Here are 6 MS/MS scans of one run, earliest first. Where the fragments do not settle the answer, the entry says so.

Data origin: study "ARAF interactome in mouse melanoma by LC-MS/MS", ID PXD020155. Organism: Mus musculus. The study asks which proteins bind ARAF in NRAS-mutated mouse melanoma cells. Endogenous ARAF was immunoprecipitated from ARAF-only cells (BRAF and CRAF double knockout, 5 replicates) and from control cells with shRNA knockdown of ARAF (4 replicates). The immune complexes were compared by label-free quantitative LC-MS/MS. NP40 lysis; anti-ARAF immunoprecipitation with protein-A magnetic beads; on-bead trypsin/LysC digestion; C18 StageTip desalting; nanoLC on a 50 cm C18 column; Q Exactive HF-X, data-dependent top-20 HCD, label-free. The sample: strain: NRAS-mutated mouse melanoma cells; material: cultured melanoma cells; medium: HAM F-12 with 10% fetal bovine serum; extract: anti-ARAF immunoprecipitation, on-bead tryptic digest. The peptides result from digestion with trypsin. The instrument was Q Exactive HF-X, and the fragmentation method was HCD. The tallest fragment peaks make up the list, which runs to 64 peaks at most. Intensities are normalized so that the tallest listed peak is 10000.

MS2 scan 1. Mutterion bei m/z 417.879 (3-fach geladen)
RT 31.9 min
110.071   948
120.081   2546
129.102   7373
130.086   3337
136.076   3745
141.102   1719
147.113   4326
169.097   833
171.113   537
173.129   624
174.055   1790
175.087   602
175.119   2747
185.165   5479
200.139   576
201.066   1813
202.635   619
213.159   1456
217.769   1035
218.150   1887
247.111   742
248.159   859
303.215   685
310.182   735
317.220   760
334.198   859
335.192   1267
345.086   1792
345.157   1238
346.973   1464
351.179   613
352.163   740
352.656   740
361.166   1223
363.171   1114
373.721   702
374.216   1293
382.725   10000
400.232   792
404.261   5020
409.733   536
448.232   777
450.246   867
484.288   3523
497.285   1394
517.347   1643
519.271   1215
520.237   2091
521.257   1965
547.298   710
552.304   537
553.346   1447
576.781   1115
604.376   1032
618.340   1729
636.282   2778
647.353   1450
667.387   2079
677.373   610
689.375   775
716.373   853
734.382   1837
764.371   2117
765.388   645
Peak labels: 147.113 [y1 +K] | 248.159 [y2 +T] | 335.192 [y3 +S] | 521.257 [y5 +GE] | 636.282 [y6 +D] | 764.371 [y7 +K] | 520.237 [y9^2 +GW[Dioxidation]] | 576.781 [y10^2 +L] | 213.159 [b2 +VL] | 129.102 [y1-H2O] | 130.086 [y1-NH3] | 185.165 [a2]
Proposed peptide: VLGW[Dioxidation]KDGESTK, 90%
Calculated mass: 1250.6143 Da | Protein match: E3 ubiquitin-protein ligase MYCBP2 (Mycbp2, Q7TPH6) | Protein positions: 3940-3950

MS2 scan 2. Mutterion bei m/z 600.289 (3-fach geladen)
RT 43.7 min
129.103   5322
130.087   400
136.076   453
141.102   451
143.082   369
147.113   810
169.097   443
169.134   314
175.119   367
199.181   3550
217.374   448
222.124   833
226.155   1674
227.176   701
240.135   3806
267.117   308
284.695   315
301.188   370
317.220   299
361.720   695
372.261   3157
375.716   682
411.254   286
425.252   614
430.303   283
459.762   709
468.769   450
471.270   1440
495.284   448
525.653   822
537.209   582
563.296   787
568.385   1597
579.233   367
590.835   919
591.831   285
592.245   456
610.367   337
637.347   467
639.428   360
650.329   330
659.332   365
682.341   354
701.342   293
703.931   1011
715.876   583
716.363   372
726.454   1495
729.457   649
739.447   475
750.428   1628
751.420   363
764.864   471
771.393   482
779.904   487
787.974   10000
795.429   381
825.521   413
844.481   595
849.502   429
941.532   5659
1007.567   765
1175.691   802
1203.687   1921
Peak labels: 175.119 [y1 +R] | 563.296 [y4 +PQY] | 650.329 [y5 +S] | 764.864 [y12^2] | 143.082 [b2 +AA] | 659.332 [y11-H3PO4^2] | 715.876 [y12-H3PO4^2] | 779.904 [y13-H3PO4^2] | 136.076 [Imm-Y]
Proposed peptide: AAQLAREIES[Phospho]SPQYR, 75%; else AAQLAREIESS[Phospho]PQYR, 5%

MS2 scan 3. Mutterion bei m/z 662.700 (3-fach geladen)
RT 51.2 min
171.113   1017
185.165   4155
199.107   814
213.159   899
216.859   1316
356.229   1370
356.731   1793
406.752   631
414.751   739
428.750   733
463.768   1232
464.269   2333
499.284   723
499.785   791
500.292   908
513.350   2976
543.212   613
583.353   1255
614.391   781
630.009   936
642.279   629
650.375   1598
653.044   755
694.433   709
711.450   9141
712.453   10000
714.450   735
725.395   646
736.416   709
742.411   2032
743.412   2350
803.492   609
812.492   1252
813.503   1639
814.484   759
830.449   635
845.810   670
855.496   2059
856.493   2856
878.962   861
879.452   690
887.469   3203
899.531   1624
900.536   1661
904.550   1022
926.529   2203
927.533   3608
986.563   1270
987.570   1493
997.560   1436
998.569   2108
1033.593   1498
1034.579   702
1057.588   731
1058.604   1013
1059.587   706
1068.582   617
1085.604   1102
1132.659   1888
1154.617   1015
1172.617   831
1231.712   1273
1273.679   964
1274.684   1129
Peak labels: 803.492 [y7] | 904.550 [y8 +T] | 1033.593 [y9 +E] | 1132.659 [y10 +V] | 1231.712 [y11 +V] | 830.449 [y15^2] | 887.469 [y16^2 +N] | 213.159 [b2 +VL] | 878.962 [y16-NH3^2] | 185.165 [a2]
Proposed peptide: VLNGN[Deamidated]QQVVETSLKQTVK, 50%; else VLN[Deamidated]GNQQVVETSLKQTVK, 20%; else VLNGNQ[Deamidated]QVVETSLKQTVK, 10%; else VLNGNQQ[Deamidated]VVETSLKQTVK, 10%
Protein match: FMR1-interacting protein NUFIP2 (Nufip2, Q5F2E7) | Protein positions: 124-141

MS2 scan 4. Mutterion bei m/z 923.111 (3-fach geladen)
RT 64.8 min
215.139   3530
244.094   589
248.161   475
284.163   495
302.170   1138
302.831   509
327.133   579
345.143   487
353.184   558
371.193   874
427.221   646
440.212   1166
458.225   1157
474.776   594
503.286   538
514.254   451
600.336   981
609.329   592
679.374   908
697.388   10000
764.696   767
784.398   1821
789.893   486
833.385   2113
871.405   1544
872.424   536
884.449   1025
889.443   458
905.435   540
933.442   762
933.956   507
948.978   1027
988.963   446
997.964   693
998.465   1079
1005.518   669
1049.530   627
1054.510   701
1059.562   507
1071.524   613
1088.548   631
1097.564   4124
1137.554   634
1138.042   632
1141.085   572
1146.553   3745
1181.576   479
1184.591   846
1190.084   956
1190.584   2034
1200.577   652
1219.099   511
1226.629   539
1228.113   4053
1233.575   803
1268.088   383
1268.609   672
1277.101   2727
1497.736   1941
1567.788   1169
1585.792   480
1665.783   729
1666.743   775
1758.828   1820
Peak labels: 248.161 [y2 +TK] | 503.286 [y5 +PSA] | 600.336 [y6 +P] | 697.388 [y7 +P] | 1665.783 [y16] | 833.385 [y16^2] | 933.442 [y18^2 +SL] | 997.964 [y19^2 +E] | 1054.510 [y20^2 +I] | 1146.553 [y22^2 +PS] | 1233.575 [y24^2 +SS] | 1277.101 [y25^2 +S] | 215.139 [b2 +TI] | 302.170 [b3 +S] | 679.374 [y7-H2O] | 1200.577 [y12-H3PO4] | 1567.788 [y16-H3PO4] | 784.398 [y16-H3PO4^2] | 948.978 [y19-H3PO4^2] | 988.963 [y19-H2O^2] | 1005.518 [y20-H3PO4^2] | 1097.564 [y22-H3PO4^2] | 1137.554 [y22-H2O^2] | 1138.042 [y22-NH3^2] | 1141.085 [y23-H3PO4^2] | 1184.591 [y24-H3PO4^2] | 1228.113 [y25-H3PO4^2] | 1268.088 [y25-H2O^2] | 284.163 [b3-H2O] | 371.193 [b4-H2O] | 458.225 [b5-H2O] | 353.184 [int PPSA] | 427.221 [int PSIE] | 514.254 [int PSIES] | 998.465 [y19^2 iso1]
Proposed peptide: TISSSPSIESLPGGREFTGS[Phospho]PPPSATK, 70%; else TISSSPSIESLPGGREFT[Phospho]GSPPPSATK, 25%
Protein match: TBC1 domain family member 5 (Tbc1d5, Q80XQ2) | Protein positions: 559-585

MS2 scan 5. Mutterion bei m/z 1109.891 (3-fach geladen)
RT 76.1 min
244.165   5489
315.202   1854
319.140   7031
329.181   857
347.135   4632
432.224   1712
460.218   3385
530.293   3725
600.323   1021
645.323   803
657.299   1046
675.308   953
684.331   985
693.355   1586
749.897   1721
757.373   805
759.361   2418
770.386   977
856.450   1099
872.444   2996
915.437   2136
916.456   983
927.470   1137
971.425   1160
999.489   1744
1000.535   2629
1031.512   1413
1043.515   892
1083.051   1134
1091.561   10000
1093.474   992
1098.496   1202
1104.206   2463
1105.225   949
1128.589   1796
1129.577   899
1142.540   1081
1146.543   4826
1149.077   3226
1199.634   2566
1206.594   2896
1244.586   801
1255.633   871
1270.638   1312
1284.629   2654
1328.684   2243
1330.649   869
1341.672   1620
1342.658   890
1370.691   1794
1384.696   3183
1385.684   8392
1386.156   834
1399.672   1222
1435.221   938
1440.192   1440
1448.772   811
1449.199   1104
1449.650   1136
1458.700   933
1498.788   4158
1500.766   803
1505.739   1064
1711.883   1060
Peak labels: no ion series assigned
Proposed peptide: unknown

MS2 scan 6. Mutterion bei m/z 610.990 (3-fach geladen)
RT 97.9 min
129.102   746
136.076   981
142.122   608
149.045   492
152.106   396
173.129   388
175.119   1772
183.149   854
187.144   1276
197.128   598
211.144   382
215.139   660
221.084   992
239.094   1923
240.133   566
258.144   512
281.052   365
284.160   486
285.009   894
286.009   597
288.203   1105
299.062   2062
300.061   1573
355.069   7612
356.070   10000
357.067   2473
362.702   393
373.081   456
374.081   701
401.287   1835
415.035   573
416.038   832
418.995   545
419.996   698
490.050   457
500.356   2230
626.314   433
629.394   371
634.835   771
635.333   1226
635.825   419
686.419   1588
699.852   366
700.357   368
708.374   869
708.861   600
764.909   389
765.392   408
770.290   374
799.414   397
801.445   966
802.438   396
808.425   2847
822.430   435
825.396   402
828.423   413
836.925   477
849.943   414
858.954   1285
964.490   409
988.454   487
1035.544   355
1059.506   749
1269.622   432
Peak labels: 175.119 [y1 +R] | 288.203 [y2 +L] | 401.287 [y3 +L] | 500.356 [y4 +V] | 629.394 [y5 +E] | 686.419 [y6 +G] | 825.396 [y7 +D[Cation:Al]] | 988.454 [y8 +Y] | 1059.506 [y9 +A] | 1269.622 [y11 +PI] | 635.333 [y11^2] | 708.861 [y12^2 +F] | 765.392 [y13^2 +L] | 215.139 [b2 +LT] | 626.314 [y11-H2O^2] | 699.852 [y12-H2O^2] | 700.357 [y12-NH3^2] | 197.128 [b2-H2O] | 284.160 [b3-H2O] | 187.144 [a2] | 136.076 [Imm-Y]
Proposed peptide: LTSLFPIAYDGEVLLR plus an aluminium ion in place of three protons (+23.958 Da), site not determined, 90%
Protein match: E3 ubiquitin-protein ligase MYCBP2 (Mycbp2, Q7TPH6) | Protein positions: 1599-1614